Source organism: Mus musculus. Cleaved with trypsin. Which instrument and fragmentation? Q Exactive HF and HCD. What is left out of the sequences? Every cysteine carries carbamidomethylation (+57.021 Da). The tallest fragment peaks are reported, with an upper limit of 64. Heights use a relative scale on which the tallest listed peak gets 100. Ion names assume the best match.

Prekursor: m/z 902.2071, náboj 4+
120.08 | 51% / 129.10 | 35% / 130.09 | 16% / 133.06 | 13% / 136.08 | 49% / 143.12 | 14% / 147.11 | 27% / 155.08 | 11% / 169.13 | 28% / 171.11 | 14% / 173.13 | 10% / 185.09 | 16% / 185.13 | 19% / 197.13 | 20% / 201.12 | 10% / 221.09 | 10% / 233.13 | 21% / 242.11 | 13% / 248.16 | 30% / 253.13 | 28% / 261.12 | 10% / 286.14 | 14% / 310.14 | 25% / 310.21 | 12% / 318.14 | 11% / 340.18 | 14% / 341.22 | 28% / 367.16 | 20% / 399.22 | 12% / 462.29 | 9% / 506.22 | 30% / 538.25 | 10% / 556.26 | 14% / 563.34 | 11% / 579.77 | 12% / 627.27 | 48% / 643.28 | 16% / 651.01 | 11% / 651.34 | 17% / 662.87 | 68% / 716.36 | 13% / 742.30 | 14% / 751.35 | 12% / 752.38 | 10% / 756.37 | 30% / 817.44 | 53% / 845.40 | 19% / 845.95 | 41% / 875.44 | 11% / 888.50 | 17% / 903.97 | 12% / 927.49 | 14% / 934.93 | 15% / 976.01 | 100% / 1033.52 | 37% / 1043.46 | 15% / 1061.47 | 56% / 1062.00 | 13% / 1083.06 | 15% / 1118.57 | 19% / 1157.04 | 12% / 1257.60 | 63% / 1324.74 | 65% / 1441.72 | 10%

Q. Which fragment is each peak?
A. 976.01 y18^2, 662.87 y12^2, 1324.74 y12, 1257.60 b12, 1061.47 b10, 817.44 y15^2, 136.08 immonium Y, 627.27 int. PYGPPD, 845.95 y16^2, 1033.52 y19^2, 129.10 y1-H2O, 248.16 y2, 506.22 b5, 169.13 int. PV-CO, 147.11 y1, 310.14 int. PPD, 233.13 int. PY-CO, 367.16 int. GPPD, 197.13 int. PV, 1118.57 y21^2, 845.40 b8, 185.13 int. LA, 888.50 y8, 651.34 y18^3+i, 130.09 y1-NH3, 1043.46 b10-H2O, 1083.06 y20^2, 556.26 int. PLESE, 143.12 int. AV-CO, 927.49 y17^2, 286.14 int. VGE, 171.11 int. AV, 340.18 int. EPL, 716.36 b7, 310.21 int. PVL, 399.22 int. LAVD, 651.01 y18^3, 155.08 int. GP, 563.34 y5, 318.14 int. PYG, 173.13 int. VT-CO, 1441.72 b14, 201.12 int. VT, 221.09 b2, 261.12 int. PY, 462.29 y4

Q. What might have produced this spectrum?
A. YGVGEPLESEPVLAVDPYGPPDPPKNPEVTTITK
Chance of being right: 99%
Competing matches: none found

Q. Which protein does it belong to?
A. Titin (Ttn, A2ASS6), residues 23424 to 23457.

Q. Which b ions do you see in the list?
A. b2, b5, b7, b8, b10, b12 and b14.